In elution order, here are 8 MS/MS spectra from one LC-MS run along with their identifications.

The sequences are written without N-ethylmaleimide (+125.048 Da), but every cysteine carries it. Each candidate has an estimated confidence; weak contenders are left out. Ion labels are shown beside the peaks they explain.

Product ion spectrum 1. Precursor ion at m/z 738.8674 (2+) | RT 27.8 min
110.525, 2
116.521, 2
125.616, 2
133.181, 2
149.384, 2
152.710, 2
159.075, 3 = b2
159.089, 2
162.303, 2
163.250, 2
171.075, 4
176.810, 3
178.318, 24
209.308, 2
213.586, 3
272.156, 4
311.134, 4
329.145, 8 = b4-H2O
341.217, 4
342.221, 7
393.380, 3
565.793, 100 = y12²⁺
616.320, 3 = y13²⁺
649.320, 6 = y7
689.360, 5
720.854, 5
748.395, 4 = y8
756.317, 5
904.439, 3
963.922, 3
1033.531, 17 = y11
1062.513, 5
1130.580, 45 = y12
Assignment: ASSTPPTSVGSSSVGR
Match confidence: fairly confident
Other candidates: nothing close
Modifications: none
Elemental formula: C59H101N19O25
Precursor error: -0.9 ppm
Share of listed intensity explained: 64%
Bond coverage: 6 of 15

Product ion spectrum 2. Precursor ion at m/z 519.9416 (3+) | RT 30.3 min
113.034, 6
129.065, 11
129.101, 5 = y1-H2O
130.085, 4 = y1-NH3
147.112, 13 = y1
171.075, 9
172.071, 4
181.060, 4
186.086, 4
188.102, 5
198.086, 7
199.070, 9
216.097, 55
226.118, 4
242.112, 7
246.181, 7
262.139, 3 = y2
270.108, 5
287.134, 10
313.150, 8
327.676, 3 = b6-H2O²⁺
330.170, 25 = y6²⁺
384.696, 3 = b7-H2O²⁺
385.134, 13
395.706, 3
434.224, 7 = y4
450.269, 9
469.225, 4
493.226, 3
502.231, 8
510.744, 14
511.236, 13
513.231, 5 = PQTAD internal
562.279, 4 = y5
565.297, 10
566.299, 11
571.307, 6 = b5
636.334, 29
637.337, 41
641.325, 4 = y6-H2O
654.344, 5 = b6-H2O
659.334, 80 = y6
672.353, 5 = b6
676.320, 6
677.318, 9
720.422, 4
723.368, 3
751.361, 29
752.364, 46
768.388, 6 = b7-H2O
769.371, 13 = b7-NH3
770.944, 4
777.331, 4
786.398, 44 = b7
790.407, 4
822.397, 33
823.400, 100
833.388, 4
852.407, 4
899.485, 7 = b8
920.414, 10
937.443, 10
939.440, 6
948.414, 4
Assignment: KLEEATNIPQTADK
Match confidence: confident
Other candidates: nothing close
Modifications: none
Elemental formula: C66H112N18O25
Precursor error: -1.0 ppm
Share of listed intensity explained: 29%
Bond coverage: 8 of 13
Likely also present: TNADADGFVK/2 at m/z 519.25, with 216.097 b2 | 246.181 y2 | 287.134 b3 | 450.269 y4 | 565.297 y5 | 636.334 y6 | 751.361 y7 | 822.397 y8

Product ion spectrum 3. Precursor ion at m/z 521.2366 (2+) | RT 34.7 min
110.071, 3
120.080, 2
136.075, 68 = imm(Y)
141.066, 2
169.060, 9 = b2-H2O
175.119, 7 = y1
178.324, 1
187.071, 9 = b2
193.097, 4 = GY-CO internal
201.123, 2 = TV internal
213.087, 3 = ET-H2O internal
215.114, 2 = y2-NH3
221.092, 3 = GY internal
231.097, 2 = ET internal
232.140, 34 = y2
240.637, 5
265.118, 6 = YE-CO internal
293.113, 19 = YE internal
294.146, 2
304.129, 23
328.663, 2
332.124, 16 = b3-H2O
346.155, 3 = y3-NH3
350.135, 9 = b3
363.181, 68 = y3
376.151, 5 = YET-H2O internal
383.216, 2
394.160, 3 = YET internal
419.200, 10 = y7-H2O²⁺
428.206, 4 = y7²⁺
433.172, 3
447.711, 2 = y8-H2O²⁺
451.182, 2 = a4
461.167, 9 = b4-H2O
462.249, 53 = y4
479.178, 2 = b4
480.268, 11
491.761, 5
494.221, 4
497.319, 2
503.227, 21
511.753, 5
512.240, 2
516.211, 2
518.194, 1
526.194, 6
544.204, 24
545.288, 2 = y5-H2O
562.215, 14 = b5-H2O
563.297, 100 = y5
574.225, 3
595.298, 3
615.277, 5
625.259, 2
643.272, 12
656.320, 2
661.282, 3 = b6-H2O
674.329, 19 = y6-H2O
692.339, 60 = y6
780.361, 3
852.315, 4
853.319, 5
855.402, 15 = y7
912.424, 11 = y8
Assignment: EGYETVMGR
Match confidence: confident
Other candidates: nothing close
Modifications: none
Elemental formula: C43H68N12O16S
Precursor error: -1.0 ppm
Share of listed intensity explained: 77%
Bond coverage: 8 of 8
Likely also present: HSEYGYDLDPAHR/3 at m/z 520.57, with 383.216 y3 | 480.268 y4 | 574.225 b5 | 595.298 y5 | 852.315 b7

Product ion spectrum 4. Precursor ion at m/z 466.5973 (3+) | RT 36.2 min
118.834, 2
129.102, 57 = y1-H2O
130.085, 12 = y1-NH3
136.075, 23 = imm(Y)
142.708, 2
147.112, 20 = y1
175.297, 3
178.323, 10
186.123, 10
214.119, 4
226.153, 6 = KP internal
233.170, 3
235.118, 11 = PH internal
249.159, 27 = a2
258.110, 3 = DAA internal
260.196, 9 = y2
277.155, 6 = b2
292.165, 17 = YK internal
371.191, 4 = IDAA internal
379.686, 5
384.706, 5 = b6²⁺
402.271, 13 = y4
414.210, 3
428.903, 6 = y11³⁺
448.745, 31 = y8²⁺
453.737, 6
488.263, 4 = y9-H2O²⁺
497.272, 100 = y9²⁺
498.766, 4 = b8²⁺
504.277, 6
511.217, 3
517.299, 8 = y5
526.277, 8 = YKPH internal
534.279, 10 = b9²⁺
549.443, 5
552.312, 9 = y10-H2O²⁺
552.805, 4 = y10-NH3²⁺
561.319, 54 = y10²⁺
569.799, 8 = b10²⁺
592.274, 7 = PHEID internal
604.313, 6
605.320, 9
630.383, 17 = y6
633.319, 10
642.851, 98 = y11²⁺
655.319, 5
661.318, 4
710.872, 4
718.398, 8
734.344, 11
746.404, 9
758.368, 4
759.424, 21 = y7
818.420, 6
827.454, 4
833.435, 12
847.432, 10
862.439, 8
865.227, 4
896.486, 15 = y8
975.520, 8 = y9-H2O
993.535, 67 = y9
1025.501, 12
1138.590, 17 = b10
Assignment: IYKPHEIDAALK
Match confidence: confident
Other candidates: nothing close
Modifications: none
Elemental formula: C65H104N16O18
Precursor error: -1.0 ppm
Share of listed intensity explained: 79%
Bond coverage: 11 of 11

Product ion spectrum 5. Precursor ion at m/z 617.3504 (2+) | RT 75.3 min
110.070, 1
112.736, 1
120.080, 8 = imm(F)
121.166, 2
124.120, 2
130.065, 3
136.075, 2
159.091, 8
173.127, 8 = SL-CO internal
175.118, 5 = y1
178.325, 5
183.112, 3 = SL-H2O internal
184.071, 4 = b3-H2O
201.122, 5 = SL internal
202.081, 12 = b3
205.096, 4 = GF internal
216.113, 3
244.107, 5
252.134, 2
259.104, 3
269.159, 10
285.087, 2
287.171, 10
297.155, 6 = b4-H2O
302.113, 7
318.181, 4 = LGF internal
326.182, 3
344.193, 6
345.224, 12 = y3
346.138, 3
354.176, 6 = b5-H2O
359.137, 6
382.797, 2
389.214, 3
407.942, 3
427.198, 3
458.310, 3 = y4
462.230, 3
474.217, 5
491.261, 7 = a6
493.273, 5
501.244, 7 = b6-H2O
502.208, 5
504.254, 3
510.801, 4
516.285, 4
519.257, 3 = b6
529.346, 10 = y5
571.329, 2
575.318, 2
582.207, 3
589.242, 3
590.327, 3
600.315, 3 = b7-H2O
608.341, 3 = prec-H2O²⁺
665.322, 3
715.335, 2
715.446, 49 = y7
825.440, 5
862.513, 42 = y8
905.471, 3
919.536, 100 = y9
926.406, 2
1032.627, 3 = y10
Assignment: GGSLGFVSAIGLR
Match confidence: confident
Other candidates: nothing close
Modifications: none
Elemental formula: C55H92N16O16
Precursor error: -1.2 ppm
Share of listed intensity explained: 67%
Bond coverage: 8 of 12

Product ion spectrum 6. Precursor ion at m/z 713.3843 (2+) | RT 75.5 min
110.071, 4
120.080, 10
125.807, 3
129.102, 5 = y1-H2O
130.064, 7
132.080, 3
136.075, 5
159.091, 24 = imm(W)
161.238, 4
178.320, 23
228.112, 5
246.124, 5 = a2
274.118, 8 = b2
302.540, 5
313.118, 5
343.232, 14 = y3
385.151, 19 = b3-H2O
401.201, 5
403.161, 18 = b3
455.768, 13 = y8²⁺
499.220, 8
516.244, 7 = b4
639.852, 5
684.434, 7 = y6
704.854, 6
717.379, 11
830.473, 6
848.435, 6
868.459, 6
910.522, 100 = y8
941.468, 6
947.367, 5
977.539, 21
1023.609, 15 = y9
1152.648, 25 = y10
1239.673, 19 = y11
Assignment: WSELPEVLEPVK
Match confidence: confident
Other candidates: nothing close
Modifications: none
Elemental formula: C67H104N14O20
Precursor error: -0.8 ppm
Share of listed intensity explained: 64%
Bond coverage: 6 of 11

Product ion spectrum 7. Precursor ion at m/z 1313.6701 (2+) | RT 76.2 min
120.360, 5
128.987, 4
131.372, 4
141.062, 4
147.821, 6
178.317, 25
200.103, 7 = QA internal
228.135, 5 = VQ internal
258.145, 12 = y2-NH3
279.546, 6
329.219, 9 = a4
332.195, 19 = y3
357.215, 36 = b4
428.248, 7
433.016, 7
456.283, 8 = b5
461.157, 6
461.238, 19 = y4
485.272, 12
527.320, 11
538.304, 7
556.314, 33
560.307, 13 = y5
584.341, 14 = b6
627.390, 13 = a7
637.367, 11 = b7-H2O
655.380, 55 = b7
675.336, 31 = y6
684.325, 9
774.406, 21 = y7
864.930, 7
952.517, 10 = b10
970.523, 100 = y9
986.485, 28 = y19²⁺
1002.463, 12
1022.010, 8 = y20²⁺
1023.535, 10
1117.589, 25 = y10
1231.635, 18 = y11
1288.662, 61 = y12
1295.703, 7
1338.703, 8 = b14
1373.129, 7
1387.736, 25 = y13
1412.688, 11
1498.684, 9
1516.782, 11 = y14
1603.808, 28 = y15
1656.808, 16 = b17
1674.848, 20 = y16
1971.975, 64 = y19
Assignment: VSGLVQAPAEASEVGNFPVVDVEGQK
Match confidence: confident
Other candidates: nothing close
Modifications: none
Elemental formula: C115H184N30O40
Precursor error: -1.1 ppm
Share of listed intensity explained: 77%
Bond coverage: 17 of 25

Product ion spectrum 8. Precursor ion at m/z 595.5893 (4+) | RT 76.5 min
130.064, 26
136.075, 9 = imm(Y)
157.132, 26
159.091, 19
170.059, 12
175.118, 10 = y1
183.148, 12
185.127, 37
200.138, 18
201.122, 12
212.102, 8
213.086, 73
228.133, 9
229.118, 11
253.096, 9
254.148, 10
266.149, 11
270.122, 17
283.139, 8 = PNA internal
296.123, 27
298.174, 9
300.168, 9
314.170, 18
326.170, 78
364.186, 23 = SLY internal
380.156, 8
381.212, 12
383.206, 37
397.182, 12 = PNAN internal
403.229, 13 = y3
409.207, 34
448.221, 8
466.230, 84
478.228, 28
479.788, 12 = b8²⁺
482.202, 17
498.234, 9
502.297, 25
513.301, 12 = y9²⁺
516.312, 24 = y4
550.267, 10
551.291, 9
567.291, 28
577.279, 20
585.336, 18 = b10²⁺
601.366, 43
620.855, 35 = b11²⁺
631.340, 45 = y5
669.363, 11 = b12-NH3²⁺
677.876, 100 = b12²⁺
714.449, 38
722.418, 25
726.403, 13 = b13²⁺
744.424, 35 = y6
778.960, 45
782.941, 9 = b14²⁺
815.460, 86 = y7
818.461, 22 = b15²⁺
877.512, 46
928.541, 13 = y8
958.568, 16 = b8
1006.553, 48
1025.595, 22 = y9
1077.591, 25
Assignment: KKPLQSLYPNANPLAIDLLDR
Match confidence: confident
Other candidates: nothing close
Modifications: none
Elemental formula: C108H179N29O31
Precursor error: -1.7 ppm
Share of listed intensity explained: 34%
Bond coverage: 11 of 20

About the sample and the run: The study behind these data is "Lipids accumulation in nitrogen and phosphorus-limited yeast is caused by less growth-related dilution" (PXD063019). The study's record names Yarrowia lipolytica and Rhodotorula toruloides. Recorded for this sample: strain: IFO0880; material: cells; method: label-free data-dependent acquisition, Orbitrap Fusion Lumos. Peptides were generated by digestion with trypsin. The method of fragmentation was HCD.